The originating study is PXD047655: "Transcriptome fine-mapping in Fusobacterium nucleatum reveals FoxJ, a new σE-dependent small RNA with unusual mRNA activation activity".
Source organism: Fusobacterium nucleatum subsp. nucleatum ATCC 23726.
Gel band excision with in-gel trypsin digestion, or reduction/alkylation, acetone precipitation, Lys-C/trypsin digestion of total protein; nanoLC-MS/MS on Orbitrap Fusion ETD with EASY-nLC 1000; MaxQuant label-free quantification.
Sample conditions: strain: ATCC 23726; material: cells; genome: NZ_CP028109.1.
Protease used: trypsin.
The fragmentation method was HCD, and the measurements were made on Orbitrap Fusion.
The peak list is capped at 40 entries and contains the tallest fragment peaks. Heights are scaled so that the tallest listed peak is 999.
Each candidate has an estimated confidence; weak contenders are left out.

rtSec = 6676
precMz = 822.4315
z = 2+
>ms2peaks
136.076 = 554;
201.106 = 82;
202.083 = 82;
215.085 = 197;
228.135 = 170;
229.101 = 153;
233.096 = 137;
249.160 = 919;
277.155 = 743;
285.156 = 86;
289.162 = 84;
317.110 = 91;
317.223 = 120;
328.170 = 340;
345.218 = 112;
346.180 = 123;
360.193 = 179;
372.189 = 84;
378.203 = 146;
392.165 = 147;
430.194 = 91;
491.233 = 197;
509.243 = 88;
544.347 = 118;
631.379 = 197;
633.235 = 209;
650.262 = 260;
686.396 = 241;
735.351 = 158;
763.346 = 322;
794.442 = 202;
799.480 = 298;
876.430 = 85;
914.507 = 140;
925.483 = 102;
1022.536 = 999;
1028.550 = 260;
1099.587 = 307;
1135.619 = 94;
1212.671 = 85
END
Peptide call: YLMTLPMYSGNILK
How sure: very high, 99%
Mods: none
Elemental formula: C76H122N16O20S2
Share of listed intensity explained: 67%
Precursor neutral mass: 1642.848 Da
Stretches of unproven order: Y1-L2, M3-T4, G10-K14
Peaks accounted for: y5 = 544.347; y6 = 631.379; y7 = 794.442; y8 = 925.483; y9 = 1022.536; y10 = 1135.619; b2 = 277.155; b4 = 509.243; b4-H2O = 491.233; a2 = 249.160; internal PM-CO = 201.106; internal MT-H2O = 215.085; internal NI = 228.135; internal PM = 229.101; internal MT = 233.096; internal GNI = 285.156; internal LMT-H2O = 328.170; internal LMT = 346.180; internal SGNI = 372.189; internal PMY = 392.165; internal PMYSGN = 650.262; immonium Y = 136.076